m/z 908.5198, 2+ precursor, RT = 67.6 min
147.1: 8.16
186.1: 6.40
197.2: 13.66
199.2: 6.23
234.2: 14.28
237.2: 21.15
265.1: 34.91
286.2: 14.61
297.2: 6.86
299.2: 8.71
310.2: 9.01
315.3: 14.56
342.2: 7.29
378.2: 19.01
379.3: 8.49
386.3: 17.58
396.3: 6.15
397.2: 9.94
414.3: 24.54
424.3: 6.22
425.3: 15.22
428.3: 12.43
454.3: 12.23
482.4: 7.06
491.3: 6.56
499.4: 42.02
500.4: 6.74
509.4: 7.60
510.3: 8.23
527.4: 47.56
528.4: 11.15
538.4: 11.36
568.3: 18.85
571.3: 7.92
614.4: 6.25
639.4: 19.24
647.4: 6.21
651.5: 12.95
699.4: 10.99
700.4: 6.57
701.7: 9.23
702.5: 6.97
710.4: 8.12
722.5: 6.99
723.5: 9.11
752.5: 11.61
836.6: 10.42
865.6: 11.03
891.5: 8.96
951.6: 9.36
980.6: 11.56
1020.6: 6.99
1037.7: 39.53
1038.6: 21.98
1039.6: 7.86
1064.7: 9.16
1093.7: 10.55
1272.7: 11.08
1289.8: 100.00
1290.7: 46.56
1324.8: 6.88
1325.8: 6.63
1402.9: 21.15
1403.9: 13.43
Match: KGEVLPVIDLLANGYSK
Certainty: 99%
PTMs: none
Molecular formula: C83H138N20O25
Monoisotopic mass: 1815.0142 Da
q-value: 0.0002
Protein's organism: Trypanosoma brucei
Residues the ladder does not order: K1-G2, P6-V7, G14-Y15
Assignments: 147.1 y_1, 234.2 y_2, 454.3 y_4, 568.3 y_5, 639.4 y_6, 752.5 y_7, 865.6 y_8, 980.6 y_9, 1093.7 y_10, 1289.8 y_12, 1402.9 y_13, 186.1 b_2, 315.3 b_3, 414.3 b_4, 527.4 b_5, 723.5 b_7, 836.6 b_8, 951.6 b_9, 1064.7 b_10, 424.3 y_8-H2O^2+, 538.4 y_10-H2O^2+, 1272.7 y_12-NH3, 297.2 b_3-H2O, 396.3 b_4-H2O, 509.4 b_5-H2O, 510.3 b_5-NH3, 386.3 a_4, 499.4 a_5, 397.2 y_3 or b_4-NH3, 528.4 b_5 13C, 1290.7 y_12 13C, 1403.9 y_13 13C

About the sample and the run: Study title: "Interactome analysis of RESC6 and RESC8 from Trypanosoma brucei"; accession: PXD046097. The biological material was derived from Trypanosoma brucei. Experimental condition: strain: procyclic form 29-13; material: mitochondrial extract; extract: streptavidin pulldown of biotinylated proteins; genotype: RESC8-TurboID, RESC14 RNAi. Protease used: trypsin. The instrument was Orbitrap Fusion Lumos, and the fragmentation method was HCD. The fragment scans are low resolution (about ±0.5 m/z).